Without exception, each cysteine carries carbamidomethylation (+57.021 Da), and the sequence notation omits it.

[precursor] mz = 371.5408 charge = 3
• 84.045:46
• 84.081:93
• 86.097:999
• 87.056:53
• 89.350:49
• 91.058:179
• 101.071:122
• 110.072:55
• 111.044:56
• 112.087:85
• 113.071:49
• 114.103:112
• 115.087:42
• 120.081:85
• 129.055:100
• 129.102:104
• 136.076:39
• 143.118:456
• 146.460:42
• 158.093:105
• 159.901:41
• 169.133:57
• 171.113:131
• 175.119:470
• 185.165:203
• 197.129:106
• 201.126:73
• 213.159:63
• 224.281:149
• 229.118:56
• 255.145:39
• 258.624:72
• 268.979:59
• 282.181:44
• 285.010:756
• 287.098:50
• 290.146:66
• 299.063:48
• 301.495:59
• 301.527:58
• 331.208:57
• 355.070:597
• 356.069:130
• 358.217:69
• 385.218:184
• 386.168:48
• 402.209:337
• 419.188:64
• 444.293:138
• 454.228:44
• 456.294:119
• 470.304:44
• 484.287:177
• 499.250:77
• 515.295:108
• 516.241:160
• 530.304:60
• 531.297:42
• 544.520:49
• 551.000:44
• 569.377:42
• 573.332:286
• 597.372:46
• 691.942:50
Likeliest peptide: LRDVLPEDR (0.99)
Modifications: none | Molecular formula: C47H81N15O16 | Intensity explained: 31% | Backbone bonds with an ion: 6 of 8 | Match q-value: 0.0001 | Precursor neutral mass: 1111.601 Da | Stretches of unproven order: L1-D3
Peak annotations: 175.119 = y(1); 290.146 = y(2); 419.188 = y(3); 516.241 = y(4); 258.624 = y(4)²⁺; 385.218 = b(3); 484.287 = b(4); 597.372 = b(5); 158.093 = y(1)-NH3; 456.294 = a(4); 569.377 = a(5); 84.045 = immonium E-H2O; 86.097 = immonium L/I; 112.087 = immonium R-NH3

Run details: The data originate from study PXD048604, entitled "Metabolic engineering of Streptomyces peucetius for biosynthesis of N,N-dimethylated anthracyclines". Sample from Streptomyces peucetius subsp. caesius. Proteolytic enzyme: trypsin. Instrument: Q Exactive HF; fragmentation: HCD.